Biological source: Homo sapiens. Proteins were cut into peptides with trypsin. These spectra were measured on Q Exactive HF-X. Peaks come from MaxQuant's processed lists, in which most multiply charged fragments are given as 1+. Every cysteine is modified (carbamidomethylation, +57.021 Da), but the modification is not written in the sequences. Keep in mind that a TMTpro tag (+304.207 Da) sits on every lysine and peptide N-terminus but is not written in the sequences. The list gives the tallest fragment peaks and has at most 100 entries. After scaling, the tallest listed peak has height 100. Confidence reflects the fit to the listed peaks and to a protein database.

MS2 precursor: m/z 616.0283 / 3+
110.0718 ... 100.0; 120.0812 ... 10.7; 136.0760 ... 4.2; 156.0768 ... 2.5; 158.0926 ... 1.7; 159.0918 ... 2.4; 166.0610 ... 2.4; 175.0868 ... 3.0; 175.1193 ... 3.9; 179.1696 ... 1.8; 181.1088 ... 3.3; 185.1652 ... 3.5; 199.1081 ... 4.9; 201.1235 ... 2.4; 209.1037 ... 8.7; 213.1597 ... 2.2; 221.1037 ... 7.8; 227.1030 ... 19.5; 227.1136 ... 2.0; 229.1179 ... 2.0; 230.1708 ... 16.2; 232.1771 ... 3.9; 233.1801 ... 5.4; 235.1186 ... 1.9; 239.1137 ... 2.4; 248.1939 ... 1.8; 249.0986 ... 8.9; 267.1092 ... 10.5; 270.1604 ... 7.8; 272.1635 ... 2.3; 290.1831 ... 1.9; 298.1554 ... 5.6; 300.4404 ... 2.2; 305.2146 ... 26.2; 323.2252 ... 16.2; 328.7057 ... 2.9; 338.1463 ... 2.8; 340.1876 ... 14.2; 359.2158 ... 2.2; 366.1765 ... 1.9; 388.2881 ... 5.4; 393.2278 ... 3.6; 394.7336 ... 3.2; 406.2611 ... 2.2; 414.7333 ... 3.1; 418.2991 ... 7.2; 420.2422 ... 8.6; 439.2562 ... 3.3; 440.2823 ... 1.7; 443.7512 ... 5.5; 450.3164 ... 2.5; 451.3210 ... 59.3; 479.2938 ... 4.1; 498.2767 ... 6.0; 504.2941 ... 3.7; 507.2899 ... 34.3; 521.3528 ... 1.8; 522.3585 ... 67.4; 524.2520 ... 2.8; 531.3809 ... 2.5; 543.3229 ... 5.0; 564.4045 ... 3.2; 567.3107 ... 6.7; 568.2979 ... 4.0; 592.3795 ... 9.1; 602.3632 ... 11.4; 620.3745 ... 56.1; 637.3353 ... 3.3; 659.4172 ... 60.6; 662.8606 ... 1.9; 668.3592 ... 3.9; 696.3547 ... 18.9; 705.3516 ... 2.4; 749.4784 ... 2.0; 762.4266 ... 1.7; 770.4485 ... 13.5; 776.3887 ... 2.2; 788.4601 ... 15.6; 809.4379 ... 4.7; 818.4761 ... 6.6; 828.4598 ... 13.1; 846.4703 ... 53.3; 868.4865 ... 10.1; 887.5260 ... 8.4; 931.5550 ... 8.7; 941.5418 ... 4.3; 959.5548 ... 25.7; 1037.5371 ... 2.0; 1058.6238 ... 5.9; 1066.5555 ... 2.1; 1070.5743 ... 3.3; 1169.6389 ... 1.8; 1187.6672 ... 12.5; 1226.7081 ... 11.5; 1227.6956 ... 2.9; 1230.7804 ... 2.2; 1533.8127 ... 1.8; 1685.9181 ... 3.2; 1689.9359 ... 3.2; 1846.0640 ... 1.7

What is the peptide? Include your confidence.
W[Oxidation]LPELVEHAK [0.90]

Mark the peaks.
110.0718 imm. H | 522.3585 y2 | 659.4172 y3 | 451.3210 y1 | 620.3745 b2 | 846.4703 b4 | 507.2899 b1 | 305.2146 tag ion | 959.5548 b5 | 227.1030 int PE | 788.4601 y4 | 340.1876 int LPE | 770.4485 y4-H2O | 828.4598 b4-H2O | 1187.6672 b7 | 1226.7081 y8 | 602.3632 b2-H2O | 267.1092 int EH | 592.3795 a2 | 249.0986 int EH-H2O | 209.1037 int HA | 931.5550 a5 | 887.5260 y5 | 818.4761 a4 | 1058.6238 b6 | 199.1081 int PE-CO | 941.5418 b5-H2O | 479.2938 a1 | 568.2979 int PELVE | 185.1652 int LV-CO | 181.1088 int HA-CO | 439.2562 int PELV | 394.7336 y4 2+ | 338.1463 int EHA | 201.1235 int VE-CO | 159.0918 imm. W | 239.1137 int EH-CO | 213.1597 int LV | 229.1179 int VE | 366.1765 int VEH | 662.8606 b8 2+

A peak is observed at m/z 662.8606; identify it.
The ion b8 2+ accounts for m/z 662.8606: the first 8 residues (WLPELVEH), charge 2+.